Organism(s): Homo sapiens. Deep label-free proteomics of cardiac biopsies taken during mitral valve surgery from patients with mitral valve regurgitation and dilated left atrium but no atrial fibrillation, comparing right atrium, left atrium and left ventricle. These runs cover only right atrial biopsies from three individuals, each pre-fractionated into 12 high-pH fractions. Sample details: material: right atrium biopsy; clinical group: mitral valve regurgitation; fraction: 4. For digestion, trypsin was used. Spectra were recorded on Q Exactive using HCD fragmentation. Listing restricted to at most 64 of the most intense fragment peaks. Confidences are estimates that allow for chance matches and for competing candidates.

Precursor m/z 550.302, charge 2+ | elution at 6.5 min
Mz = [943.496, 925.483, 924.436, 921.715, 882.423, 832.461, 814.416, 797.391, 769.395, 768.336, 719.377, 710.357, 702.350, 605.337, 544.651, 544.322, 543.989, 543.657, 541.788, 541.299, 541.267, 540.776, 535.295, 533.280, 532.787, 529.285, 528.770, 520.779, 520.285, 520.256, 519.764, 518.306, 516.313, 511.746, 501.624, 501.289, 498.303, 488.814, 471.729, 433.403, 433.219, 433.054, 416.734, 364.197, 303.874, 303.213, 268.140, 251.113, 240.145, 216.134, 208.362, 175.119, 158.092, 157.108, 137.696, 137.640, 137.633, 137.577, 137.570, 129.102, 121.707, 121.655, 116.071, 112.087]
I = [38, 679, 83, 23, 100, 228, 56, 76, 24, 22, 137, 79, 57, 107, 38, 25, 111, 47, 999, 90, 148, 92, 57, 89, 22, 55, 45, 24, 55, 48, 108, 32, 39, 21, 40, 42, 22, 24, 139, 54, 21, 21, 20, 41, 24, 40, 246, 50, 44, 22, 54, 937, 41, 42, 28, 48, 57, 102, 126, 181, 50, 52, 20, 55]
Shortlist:
* [Gln->pyro-Glu]-QRLNSQSKR: 0.99
Modifications: cyclisation to pyroglutamate on the N-terminus; Elemental formula: C44H78N18O15; Explained intensity: 62%; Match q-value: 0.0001; Source protein: Dynactin subunit 1 (DCTN1, Q14203); Location: 1035-1043; Taxon: Homo sapiens; Measured neutral mass: 1098.589 Da
Peak annotations: 175.12 = y1 +R, 303.21 = y2 +K, 518.31 = y4 +QS, 605.34 = y5 +S, 719.38 = y6 +N, 832.46 = y7 +L, 416.73 = y7++, 268.14 = b2 +[Gln->pyro-Glu]-QR, 710.36 = b6, 797.39 = b7 +S, 925.48 = b8 +K, 157.11 = y1-H2O, 158.09 = y1-NH3, 702.35 = y6-NH3, 251.11 = b2-NH3, 364.20 = b3-NH3, 240.15 = a2, 769.40 = a7, 541.30 = precursor-H2O++, 541.79 = precursor-NH3++, 216.13 = internal SK, 112.09 = immonium R-NH3